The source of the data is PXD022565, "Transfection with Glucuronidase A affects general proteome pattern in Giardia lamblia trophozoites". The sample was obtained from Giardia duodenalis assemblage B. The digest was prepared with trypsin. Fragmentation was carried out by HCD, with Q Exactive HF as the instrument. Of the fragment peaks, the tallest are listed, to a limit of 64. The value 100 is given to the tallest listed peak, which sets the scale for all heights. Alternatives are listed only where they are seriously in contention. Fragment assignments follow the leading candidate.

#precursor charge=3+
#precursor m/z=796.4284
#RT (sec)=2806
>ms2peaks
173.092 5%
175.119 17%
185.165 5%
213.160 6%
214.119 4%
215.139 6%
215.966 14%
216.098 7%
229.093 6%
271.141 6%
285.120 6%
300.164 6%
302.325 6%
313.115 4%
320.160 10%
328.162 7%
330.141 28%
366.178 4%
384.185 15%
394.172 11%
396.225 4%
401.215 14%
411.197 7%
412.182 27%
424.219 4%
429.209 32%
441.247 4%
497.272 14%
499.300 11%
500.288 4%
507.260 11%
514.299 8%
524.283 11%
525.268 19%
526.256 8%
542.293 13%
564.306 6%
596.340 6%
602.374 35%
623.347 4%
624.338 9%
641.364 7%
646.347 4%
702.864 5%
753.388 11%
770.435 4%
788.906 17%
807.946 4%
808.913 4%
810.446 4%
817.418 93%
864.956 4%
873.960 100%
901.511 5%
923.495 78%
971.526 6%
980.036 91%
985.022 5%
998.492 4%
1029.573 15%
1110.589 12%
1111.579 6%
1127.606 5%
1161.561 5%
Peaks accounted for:
175.119: y1 +R
602.374: y5
1127.606: y10
702.864: y12++ +NY
753.388: y13++ +T
788.906: y14++ +A
817.418: y15++ +G
873.960: y16++ +L
923.495: y17++ +V
980.036: y18++ +L
1029.573: y19++ +V
216.098: b3 +TGG
330.141: b4 +N
429.209: b5 +V
542.293: b6 +L
641.364: b7 +V
1110.589: y10-NH3
864.956: y16-H2O++
971.526: y18-NH3++
313.115: b4-NH3
411.197: b5-H2O
412.182: b5-NH3
524.283: b6-H2O
525.268: b6-NH3
623.347: b7-H2O
624.338: b7-NH3
401.215: a5
514.299: a6
173.092: int(AT)
185.165: int(VL-CO)
213.160: int(VL)
214.119: int(NV)
229.093: int(GGN)
271.141: int(GNV)
328.162: int(GGNV)
Likeliest peptide: TGGNVLVLGATNYPEALDSAIRR
Confidence: 99%
Modifications: none; Chemical formula: C103H171N31O34; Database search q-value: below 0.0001; Order taken from the database: T1-G3, N12-Y13, P14-D18, S19-R22